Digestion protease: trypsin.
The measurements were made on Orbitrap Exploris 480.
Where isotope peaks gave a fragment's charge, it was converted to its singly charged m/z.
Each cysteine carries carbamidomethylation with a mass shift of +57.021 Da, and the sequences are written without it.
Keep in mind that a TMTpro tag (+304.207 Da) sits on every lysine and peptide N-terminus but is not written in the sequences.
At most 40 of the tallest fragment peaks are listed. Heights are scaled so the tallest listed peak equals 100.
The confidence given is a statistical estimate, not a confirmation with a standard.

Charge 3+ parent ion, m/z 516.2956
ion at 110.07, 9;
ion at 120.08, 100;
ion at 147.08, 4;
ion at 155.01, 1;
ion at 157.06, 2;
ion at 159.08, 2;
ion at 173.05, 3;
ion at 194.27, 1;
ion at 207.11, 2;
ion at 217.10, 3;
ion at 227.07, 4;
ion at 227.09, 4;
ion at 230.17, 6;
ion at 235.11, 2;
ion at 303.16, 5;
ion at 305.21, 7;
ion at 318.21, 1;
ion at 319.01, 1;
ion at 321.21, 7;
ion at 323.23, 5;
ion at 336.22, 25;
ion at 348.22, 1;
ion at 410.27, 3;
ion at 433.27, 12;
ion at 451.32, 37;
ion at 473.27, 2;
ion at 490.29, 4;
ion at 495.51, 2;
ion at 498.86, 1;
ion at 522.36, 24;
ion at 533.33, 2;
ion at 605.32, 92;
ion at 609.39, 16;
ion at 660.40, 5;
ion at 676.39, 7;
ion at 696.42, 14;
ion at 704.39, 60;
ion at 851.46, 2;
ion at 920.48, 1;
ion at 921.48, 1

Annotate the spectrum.
immonium F at 120.08 | int SA at 159.08 | int GD at 173.05 | int FS-28 at 207.11 | int FS-18 at 217.10 | int FS at 235.11 | whole tag at 305.21 | b_1 at 433.27 | y_1 at 451.32 | b_2-17 at 473.27 | b_2 at 490.29 | y_2 at 522.36 | b_3 at 605.32 | y_3 at 609.39 | a_4 at 676.39 | y_4 at 696.42 | b_4 at 704.39 | b_5 at 851.46 | b_6-18 at 920.48 | b_6-18 isotope at 921.48

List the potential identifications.
* QGDVFSSAK, probability 99%

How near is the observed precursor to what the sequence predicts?
The calculated m/z equals 516.2955; accordingly, the error equals +0.1 ppm.

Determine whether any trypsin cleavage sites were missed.
None.

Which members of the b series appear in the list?
b1, b2, b3, b4 and b5.